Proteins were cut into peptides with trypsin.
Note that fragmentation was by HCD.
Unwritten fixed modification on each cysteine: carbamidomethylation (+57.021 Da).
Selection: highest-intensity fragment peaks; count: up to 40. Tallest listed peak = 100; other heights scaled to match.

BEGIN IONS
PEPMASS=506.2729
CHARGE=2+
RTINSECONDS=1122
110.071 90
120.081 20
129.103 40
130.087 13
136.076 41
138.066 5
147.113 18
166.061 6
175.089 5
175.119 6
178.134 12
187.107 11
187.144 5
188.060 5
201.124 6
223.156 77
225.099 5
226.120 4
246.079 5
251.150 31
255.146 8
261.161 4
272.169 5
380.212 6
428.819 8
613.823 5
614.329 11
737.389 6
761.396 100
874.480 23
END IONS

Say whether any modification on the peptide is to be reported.
No, nothing to report.

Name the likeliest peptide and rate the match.
HIFVENPR
Conf.: confident
Alternatives: none in contention

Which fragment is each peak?
- 761.396: y6
- 110.071: immonium H
- 223.156: a2
- 251.150: b2
- 874.480: y7
- 120.081: immonium F
- 614.329: y5
- 255.146: y2-NH3
- 380.212: b3-H2O
- 175.119: y1
- 272.169: y2
- 261.161: IF internal

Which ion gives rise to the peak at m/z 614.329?
The annotation at m/z 614.329 is y5, which stands for the last 5 residues (VENPR), charge 1+.

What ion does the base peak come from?
m/z: 761.396 | Ion: y6 | Description: the last 6 residues (FVENPR), charge 1+